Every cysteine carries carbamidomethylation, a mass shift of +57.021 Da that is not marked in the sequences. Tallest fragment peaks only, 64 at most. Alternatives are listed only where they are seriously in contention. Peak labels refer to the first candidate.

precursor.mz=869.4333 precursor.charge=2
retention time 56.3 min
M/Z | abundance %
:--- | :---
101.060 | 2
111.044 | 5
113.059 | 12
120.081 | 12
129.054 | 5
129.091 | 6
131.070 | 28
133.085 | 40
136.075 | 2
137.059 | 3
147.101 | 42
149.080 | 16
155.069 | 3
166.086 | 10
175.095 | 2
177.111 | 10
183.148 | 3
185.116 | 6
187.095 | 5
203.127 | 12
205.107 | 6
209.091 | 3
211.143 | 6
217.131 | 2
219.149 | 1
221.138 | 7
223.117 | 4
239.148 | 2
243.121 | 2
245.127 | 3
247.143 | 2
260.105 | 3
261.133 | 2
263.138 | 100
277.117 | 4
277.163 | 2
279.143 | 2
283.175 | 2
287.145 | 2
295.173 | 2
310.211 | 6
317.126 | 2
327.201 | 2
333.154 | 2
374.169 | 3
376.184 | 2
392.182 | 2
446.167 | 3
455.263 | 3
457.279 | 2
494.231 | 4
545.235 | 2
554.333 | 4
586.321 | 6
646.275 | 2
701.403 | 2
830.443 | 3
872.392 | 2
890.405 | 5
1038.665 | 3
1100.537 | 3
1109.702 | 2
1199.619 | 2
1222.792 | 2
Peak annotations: immonium F at 120.081; y1 at 166.086; y2-18 at 245.127; b2 at 260.105; y2 at 263.138; int(PLV) at 310.211; b3 at 317.126; y3-18 at 374.169; int(VFE) at 376.184; y3 at 392.182; int(CGLD) at 446.167; int(PFPL) at 455.263; int(FPLV) at 457.279; b5 at 545.235; int(PFPLV) at 554.333; int(PLVFE) at 586.321; int(PFPLVF) at 701.403; y7-18 at 830.443; b8-18 at 872.392; b8 at 890.405; b10 at 1100.537
Match: VCGLDTPFPLVFEPF, confident
Calculated mass: 1736.8484 Da; Precursor mass error: +2.1 ppm; Explained intensity: 40%; Backbone bonds with an ion: 8 of 14; Measured neutral mass: 1736.852 Da; Peptide ends: one end was not made by the enzyme

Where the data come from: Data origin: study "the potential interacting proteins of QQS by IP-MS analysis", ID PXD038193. Material from Arabidopsis thaliana was analysed. Digestion was done with trypsin. Precursors were fragmented using HCD; instrument: LTQ.